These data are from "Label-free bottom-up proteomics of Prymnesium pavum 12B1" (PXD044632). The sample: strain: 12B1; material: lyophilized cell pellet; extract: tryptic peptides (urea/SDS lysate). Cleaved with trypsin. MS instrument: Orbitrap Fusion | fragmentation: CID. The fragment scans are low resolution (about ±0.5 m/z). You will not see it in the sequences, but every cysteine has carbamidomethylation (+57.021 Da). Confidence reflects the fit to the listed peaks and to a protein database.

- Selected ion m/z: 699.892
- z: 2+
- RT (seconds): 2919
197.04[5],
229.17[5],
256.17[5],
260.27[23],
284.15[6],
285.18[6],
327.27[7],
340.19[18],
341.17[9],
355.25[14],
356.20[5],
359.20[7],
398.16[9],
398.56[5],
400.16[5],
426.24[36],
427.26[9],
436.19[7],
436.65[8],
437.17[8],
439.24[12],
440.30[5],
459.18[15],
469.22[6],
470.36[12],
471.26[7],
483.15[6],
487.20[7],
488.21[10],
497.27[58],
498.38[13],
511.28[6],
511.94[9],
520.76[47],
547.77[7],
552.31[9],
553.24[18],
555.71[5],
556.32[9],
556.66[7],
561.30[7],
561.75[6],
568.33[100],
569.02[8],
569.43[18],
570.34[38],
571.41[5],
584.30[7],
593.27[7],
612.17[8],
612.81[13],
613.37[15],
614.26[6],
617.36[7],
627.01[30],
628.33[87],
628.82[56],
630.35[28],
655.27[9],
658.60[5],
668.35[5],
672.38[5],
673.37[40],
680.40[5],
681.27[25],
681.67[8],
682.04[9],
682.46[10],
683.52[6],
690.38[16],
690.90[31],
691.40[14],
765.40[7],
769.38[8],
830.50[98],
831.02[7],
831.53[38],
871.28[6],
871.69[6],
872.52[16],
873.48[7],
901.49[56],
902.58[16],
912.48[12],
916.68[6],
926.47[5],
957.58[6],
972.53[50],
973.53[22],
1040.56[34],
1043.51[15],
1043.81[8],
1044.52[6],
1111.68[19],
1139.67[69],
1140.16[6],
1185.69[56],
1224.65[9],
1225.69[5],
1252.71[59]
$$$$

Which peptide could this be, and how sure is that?
  GRPATFAPNQVIK (0.99)

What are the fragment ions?
b2-NH3 (197.04); y2 (260.27); y3 (359.20); y4-NH3 (470.36); b5 (483.15); y4 (487.20); b10++ (520.76); b11++ (570.34); b6-NH3 (613.37); b6-NH3 13C (614.26); b12++ (627.01); b6 (630.35); y6-H2O (680.40); parent-H2O++ (690.90); b9 (912.48); y8 (916.68); b10 (1040.56); a11 (1111.68); b11 (1139.67); y11 (1185.69); b12 (1252.71)

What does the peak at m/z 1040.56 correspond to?
You are looking at b10 at m/z 1040.56, which corresponds to the first 10 residues (GRPATFAPNQ), charge 1+.

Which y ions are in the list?
y2, y3, y4, y8 and y11.